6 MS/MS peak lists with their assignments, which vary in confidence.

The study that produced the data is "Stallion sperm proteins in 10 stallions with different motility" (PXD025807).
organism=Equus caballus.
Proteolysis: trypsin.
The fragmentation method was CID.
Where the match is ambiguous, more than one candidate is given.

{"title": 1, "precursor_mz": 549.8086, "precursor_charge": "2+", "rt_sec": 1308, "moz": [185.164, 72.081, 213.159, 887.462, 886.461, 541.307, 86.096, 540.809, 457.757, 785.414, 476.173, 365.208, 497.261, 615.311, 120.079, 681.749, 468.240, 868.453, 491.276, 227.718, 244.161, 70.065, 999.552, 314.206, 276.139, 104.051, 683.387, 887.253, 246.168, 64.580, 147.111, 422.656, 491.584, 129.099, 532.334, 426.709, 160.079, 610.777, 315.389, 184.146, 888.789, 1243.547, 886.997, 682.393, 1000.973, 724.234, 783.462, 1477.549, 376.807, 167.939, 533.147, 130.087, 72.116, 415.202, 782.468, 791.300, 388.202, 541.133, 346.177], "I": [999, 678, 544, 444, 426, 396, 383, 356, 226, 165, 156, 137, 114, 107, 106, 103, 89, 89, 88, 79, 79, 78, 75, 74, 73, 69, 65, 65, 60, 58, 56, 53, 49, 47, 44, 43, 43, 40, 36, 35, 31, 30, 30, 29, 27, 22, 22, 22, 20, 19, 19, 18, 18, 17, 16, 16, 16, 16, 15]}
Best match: VLTGIFGTYK
Confidence: almost certain, 99%
Peak assignments: 72.081 is immonium V; 86.096 is immonium L/I; 120.079 is immonium F; 130.087 is y1-NH3; 147.111 is y1; 185.164 is a2; 213.159 is b2; 314.206 is b3; 468.240 is y4; 491.276 is y9-H2O 2+; 540.809 is parent-H2O 2+; 541.307 is parent-H2O 2+ M+1; 615.311 is y5; 785.414 is y7; 868.453 is y8-H2O; 886.461 is y8; 887.462 is y8 M+1; 999.552 is y9

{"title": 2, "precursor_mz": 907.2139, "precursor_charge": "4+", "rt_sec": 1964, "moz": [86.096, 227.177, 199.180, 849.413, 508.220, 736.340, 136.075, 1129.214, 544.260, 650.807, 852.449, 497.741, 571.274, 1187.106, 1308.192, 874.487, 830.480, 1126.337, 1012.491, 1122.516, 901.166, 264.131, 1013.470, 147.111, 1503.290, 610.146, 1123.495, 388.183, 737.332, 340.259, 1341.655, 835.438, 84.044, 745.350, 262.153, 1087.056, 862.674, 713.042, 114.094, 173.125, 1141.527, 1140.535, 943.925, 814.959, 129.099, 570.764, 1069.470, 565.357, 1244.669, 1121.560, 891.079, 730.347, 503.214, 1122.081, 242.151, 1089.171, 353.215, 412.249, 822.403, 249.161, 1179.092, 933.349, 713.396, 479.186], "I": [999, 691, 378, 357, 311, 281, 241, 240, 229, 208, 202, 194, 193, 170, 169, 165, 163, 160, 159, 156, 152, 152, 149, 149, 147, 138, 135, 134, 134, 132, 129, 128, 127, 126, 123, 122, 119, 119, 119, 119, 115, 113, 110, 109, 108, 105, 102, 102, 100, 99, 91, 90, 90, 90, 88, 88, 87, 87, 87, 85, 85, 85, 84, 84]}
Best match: LILSENFLSELHKDSFEGLLSLQYLDLSC[Carbamidomethyl]NK
Confidence: highly likely, 90%
Peak assignments: 84.044 is immonium E-H2O; 86.096 is immonium L/I; 136.075 is immonium Y; 147.111 is y1; 199.180 is a2; 227.177 is b2; 242.151 is internal LQ; 340.259 is b3; 497.741 is y8-H2O 2+; 508.220 is y4; 570.764 is y9 2+; 736.340 is y6; 822.403 is y28 4+; 849.413 is y7; 1012.491 is y8; 1087.056 is b19 2+; 1122.516 is y9-H2O; 1123.495 is y9-NH3; 1140.535 is y9; 1187.106 is b21 2+; 1503.290 is b26 2+

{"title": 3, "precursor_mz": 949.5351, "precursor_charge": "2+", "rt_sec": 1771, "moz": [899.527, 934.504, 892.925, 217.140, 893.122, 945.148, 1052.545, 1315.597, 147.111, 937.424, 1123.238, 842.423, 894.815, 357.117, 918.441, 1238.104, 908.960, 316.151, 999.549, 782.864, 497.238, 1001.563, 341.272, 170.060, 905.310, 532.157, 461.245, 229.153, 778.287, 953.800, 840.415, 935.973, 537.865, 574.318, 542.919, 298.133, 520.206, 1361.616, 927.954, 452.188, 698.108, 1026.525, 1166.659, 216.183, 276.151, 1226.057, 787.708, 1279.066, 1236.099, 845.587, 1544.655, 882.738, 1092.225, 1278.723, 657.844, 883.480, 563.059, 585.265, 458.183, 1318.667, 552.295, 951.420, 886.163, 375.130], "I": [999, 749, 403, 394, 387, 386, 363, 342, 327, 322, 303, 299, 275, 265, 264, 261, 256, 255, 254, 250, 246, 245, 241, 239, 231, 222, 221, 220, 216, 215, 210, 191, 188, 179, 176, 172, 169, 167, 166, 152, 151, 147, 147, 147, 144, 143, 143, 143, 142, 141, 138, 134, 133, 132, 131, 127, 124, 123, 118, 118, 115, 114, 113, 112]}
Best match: DLSMILLLPNEVDGLKK
Confidence: about even, 60%
Peak assignments: 147.111 is y1; 316.151 is b3; 899.527 is b8; 999.549 is y9

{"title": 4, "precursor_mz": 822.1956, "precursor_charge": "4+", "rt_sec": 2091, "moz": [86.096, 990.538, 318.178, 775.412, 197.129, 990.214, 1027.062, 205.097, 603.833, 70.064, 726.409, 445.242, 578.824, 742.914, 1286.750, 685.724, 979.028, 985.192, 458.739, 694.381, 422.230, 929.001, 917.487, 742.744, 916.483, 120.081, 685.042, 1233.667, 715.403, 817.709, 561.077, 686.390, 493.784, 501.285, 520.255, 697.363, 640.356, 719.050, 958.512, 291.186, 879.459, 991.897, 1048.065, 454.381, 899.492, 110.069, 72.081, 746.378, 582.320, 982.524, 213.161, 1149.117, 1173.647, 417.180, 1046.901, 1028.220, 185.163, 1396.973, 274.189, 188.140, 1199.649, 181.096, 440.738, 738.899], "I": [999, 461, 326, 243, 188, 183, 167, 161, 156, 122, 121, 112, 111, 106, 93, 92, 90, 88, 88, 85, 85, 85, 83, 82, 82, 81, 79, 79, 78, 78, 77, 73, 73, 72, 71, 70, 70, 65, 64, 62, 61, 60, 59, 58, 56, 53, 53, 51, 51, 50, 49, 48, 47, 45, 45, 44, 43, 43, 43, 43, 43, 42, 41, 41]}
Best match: FGLPSPDHVLGLPVGNYVHLLATIDGVMVVR
Confidence: highly likely, 90%
Peak assignments: 70.064 is immonium P; 72.081 is immonium V; 86.096 is immonium L/I; 110.069 is immonium H; 120.081 is immonium F; 185.163 is internal VL-CO; 197.129 is internal PV; 205.097 is b2; 213.161 is internal VL; 274.189 is y2; 318.178 is b3; 578.824 is y11-NH3 2+; 685.042 is y19 3+; 715.403 is b14 2+; 742.744 is b21 3+; 775.412 is y7; 817.709 is parent-H2O 4+; 929.001 is y17 2+; 990.214 is y28 3+; 1027.062 is y19 2+; 1046.901 is y30 3+; 1048.065 is b20-H2O 2+; 1149.117 is b22 2+; 1173.647 is y11; 1199.649 is b23 2+; 1233.667 is b12; 1286.750 is y12

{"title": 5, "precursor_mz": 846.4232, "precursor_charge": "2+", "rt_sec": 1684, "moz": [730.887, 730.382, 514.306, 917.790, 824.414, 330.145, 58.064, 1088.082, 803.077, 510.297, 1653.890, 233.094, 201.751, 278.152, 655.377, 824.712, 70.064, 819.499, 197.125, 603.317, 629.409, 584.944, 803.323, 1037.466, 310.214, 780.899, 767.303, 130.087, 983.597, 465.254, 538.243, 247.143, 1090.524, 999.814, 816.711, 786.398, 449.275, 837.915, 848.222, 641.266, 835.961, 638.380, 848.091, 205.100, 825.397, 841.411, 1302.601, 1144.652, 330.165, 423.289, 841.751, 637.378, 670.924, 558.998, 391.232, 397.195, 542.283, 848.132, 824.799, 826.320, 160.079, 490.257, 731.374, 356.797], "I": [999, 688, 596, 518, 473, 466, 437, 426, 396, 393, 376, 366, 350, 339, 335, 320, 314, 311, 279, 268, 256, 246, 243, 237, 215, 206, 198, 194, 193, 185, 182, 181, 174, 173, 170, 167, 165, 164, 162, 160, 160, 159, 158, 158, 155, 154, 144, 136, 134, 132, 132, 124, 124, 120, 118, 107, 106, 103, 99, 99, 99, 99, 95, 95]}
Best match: no reliable match

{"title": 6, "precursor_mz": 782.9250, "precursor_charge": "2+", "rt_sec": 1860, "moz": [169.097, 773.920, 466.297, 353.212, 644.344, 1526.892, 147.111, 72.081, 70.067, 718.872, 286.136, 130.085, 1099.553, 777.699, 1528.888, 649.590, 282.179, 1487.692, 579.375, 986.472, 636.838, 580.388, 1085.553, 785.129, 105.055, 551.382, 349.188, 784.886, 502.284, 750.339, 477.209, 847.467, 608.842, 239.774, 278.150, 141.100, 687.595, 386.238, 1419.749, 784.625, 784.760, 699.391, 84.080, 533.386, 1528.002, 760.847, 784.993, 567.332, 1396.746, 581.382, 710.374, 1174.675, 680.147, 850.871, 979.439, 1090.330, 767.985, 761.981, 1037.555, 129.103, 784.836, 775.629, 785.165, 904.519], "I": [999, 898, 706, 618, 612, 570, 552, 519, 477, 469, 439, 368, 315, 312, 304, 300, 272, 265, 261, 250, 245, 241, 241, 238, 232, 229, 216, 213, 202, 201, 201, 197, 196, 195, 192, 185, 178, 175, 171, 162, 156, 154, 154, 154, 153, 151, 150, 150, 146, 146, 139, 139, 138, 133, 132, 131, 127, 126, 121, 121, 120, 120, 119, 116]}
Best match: not identified